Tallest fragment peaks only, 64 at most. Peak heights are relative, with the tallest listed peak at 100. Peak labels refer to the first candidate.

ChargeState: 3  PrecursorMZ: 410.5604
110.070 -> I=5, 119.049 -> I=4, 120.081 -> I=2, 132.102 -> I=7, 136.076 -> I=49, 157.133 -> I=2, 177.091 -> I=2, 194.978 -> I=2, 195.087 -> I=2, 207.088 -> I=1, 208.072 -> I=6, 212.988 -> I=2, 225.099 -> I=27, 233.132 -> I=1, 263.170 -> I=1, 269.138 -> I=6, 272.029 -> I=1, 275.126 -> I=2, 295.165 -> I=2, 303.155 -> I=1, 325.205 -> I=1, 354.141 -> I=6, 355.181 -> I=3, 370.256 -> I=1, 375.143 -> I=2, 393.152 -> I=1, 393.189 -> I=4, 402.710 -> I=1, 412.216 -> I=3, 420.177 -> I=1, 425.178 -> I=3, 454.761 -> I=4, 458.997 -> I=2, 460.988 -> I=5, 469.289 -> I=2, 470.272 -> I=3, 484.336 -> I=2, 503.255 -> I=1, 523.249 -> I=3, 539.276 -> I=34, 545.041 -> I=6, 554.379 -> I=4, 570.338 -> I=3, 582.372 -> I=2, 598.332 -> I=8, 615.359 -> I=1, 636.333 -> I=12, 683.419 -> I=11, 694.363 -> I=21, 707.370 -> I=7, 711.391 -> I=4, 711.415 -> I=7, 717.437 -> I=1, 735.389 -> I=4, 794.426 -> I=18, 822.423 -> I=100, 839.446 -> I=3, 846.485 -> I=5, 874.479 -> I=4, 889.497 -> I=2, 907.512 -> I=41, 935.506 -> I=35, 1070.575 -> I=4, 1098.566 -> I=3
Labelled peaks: b7 (822.423), Y immonium (136.076), a8 (907.512), b8 (935.506), b2 (225.099), b6 (694.363), a7 (794.426), y1 (132.102), b3 (354.141), H immonium (110.070), a9 (1070.575), EALR internal (470.272), b9 (1098.566), b4 (425.178), y2 (295.165), ALRQ internal (469.289), b7-H2O++ (402.710), b2-H2O (207.088)
Hits: {"SHEALRQIYL": 0.99}
Elemental formula: C55H88N16O16
Precursor error: +2.4 ppm
Explained intensity: 64%
Residues whose order the peaks leave open: S1-H2, L5-R6

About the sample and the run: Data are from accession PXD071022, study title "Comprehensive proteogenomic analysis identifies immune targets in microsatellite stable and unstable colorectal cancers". The material is from Homo sapiens. Experimental condition: material: primary tumor tissue (colon); clinical group: colorectal adenocarcinoma; extract: HLA class I peptides (W6/32 immunoprecipitation). Data were acquired on peptides that had not been treated with a protease. MS/MS acquired on Orbitrap Ascend.